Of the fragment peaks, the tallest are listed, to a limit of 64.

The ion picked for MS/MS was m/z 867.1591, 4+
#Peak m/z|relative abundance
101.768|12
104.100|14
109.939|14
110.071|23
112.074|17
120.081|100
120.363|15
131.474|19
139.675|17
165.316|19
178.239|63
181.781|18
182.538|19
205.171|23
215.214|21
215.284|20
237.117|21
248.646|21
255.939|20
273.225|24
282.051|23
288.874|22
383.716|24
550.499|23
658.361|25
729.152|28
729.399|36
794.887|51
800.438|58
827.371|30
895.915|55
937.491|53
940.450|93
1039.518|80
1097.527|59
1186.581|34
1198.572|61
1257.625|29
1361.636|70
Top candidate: VFQEGHELVFASTTESDAGVYTC[Carbamidomethyl]HAANLAGQR
Estimated probability: 90%
Mods: carbamidomethylation on C23
Theoretical neutral mass: 3464.6055 Da
Protein match: Protein tyrosine kinase 7 (inactive) (PTK7, A0ABI8AJ83)
Organism: Felis catus
Measured neutral mass: 3464.607 Da
Stretches of unproven order: V1-E7, S12-E15, S16-D17, A18-V20, N27-R32
Peak assignments: immonium H (110.071); immonium F (120.081); y6 (658.361); y7 (729.399); y15²⁺ (794.887); y8 (800.438); b7 (827.371); y17²⁺ (895.915); y9 (937.491); b8 (940.450); b9 (1039.518); y10 (1097.527); b10 (1186.581); y11 (1198.572); b11 (1257.625); y12 (1361.636)

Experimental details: Sample origin: Felis catus. Tissue bead-beaten in RIPA, spiked with beta-lactoglobulin, reduced, alkylated, acetone precipitated, trypsin/Lys-C digested, TMT 6-plex labelled, pooled, RP and SCX cleaned; nanoLC-MS/MS on Orbitrap Fusion Lumos, three injections per TMT set. The sample: material: kidney medulla. Enzyme: trypsin. The peptides were measured on Orbitrap Fusion Lumos.